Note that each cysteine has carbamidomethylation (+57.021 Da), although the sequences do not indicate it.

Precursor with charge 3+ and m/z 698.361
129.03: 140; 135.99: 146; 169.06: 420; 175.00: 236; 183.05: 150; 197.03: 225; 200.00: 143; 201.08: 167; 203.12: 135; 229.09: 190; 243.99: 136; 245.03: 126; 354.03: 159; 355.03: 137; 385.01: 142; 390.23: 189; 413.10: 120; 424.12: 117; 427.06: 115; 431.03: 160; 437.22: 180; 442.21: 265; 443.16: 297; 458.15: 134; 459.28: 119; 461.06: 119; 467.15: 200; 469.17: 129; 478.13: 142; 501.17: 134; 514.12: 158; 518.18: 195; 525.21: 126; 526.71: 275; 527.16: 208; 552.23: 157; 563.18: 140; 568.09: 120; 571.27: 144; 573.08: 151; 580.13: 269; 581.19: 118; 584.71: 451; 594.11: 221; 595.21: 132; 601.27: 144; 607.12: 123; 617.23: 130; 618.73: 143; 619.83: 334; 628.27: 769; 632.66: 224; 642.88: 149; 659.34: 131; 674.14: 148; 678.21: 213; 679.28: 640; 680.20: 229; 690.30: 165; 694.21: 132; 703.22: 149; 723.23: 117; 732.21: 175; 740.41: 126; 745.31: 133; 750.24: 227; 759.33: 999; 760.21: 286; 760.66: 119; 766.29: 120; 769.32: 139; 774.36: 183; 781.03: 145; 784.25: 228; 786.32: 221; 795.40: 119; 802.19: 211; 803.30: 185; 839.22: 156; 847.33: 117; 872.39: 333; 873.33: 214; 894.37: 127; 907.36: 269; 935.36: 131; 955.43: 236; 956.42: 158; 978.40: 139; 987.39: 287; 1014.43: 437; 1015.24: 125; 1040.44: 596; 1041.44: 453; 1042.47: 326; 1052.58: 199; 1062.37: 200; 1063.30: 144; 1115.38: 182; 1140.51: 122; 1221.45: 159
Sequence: HSELLVIDAQDIMGEPVAR
Confidence: 0.99
Mods: none; Calculated mass: 2092.0623 Da; Share of listed intensity explained: 34%; Bond coverage: 13 of 18; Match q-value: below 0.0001; Source protein: Carotenoid oxygenase (Tery_3794, Q10Y34); Residues: 421-439; Residues whose order the peaks leave open: H1-E3, I7-D8, P16-A18
Peak assignments: 175.00 (y1), 197.03 (a2), 229.09 (y2-17), 354.03 (b3), 442.21 (y4), 467.15 (b4), 552.23 (a5), 571.27 (y5), 580.13 (b5), 581.19 (b5 iso1), 584.71 (y11-18^2), 628.27 (y6), 679.28 (b6), 680.20 (b6 iso1), 759.33 (y7), 760.21 (y7 iso1), 774.36 (b7-18), 872.39 (y8), 873.33 (y8 iso1), 907.36 (b8), 978.40 (b9 or y18^2), 987.39 (y9), 1115.38 (y10), 1221.45 (b11)

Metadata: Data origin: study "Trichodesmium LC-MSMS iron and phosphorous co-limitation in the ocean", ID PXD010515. organism=Trichodesmium erythraeum IMS101. Recorded for this sample: strain: IMS101. Digest: trypsin. The spectra were recorded on Orbitrap Fusion. MS2 resolution: low (0.5 m/z tolerance).